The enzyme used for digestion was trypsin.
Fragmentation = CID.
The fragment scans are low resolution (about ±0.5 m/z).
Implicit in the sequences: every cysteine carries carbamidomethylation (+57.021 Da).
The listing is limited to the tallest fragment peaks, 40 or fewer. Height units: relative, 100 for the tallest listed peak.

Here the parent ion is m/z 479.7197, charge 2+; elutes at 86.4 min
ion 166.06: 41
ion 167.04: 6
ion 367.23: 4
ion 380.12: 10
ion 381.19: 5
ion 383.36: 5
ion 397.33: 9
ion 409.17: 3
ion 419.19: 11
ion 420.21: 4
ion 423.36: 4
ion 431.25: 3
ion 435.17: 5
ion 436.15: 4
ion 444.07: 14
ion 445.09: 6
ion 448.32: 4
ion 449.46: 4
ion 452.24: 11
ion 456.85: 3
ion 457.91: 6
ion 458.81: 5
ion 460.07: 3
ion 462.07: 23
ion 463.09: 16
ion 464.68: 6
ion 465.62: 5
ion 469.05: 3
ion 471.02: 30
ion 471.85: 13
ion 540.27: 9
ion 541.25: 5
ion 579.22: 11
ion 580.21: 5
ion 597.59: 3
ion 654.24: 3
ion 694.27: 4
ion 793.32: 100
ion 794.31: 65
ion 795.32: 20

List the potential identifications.
YAALCDVF, probability 98%

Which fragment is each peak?
793.32: b7, 794.31: b7 M+1, 166.06: y1, 471.02: prec-H2O++, 795.32: y7, 579.22: b5, 419.19: b4, 380.12: y3, 540.27: y4, 580.21: b5 M+1, 420.21: b4 M+1, 694.27: b6